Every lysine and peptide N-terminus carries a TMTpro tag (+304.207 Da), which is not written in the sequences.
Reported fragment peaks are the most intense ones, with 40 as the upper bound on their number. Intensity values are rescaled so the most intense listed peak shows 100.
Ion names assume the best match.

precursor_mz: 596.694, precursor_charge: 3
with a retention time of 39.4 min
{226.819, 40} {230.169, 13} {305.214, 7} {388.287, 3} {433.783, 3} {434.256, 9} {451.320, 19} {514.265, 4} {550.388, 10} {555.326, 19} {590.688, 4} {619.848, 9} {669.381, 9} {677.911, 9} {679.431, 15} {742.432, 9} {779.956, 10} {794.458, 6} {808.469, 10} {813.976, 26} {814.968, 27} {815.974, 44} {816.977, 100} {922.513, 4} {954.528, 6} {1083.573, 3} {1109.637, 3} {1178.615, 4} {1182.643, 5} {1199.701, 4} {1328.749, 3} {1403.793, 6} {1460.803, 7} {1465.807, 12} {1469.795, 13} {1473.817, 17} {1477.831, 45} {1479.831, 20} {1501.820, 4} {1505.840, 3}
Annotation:
451.320  y1
550.388  y2
679.431  y3
794.458  y4
922.513  y5
677.911  y6^2
434.256  b1
433.783  b2^2
1109.637  b4
555.326  b4^2
619.848  b5^2
669.381  b6^2
590.688  p-H2O^3
305.214  whole tag
Suggested sequence: EKQDEVK (confidence 99%)
Mods: only the fixed ones
Calculated monoisotopic mass: 1787.0610 Da
Explained intensity: 22%
Order not fixed by the main ion series: none

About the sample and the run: Enzyme used for proteolysis: trypsin. Instrument of acquisition: Orbitrap Fusion Lumos.